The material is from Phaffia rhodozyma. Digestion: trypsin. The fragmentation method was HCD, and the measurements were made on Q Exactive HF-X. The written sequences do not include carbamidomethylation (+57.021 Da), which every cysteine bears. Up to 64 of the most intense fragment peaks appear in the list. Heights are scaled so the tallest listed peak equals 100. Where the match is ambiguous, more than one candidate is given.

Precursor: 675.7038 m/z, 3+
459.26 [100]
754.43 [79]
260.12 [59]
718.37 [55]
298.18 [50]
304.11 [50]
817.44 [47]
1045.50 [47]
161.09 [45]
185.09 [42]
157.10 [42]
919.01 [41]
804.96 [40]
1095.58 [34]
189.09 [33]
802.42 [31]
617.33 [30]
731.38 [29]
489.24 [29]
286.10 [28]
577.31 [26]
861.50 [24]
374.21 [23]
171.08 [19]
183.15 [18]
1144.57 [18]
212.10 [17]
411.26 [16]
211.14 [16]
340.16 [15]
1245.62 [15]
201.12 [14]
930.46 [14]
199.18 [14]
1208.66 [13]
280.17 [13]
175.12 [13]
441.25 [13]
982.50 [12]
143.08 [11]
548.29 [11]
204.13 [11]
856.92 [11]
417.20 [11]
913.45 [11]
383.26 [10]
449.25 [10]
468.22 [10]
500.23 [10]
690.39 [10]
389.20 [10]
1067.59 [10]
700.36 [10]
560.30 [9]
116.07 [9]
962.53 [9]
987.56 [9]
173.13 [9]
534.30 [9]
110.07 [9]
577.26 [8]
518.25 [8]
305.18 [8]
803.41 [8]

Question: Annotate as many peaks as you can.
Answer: 204.13: y2 +GK, 305.18: y3 +T, 459.26: y5 +PG, 560.30: y6 +T, 617.33: y7 +G, 718.37: y8 +T, 817.44: y9 +V, 754.43: y15²⁺, 804.96: y16²⁺ +T, 861.50: y17²⁺ +L, 919.01: y18²⁺ +D, 962.53: y19²⁺ +S, 189.09: b2 +TS, 304.11: b3 +D, 417.20: b4 +L, 518.25: b5 +T, 982.50: b9, 1095.58: b10 +I, 548.29: b10²⁺, 1208.66: b11 +I, 441.25: y5-H2O, 700.36: y8-H2O, 171.08: b2-H2O, 286.10: b3-H2O, 500.23: b5-H2O, 161.09: a2, 389.20: a4, 1067.59: a10, 173.13: int. VT-CO, 201.12: int. VT, 212.10: int. PN, 260.12: int. TGT

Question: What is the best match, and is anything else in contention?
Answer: TSDLTPRPNIIVTGTPGTGK 99%

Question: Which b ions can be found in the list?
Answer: b2, b3, b4, b5, b9, b10 and b11.

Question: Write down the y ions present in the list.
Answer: y2, y3, y5, y6, y7, y8, y9, y15, y16, y17, y18 and y19.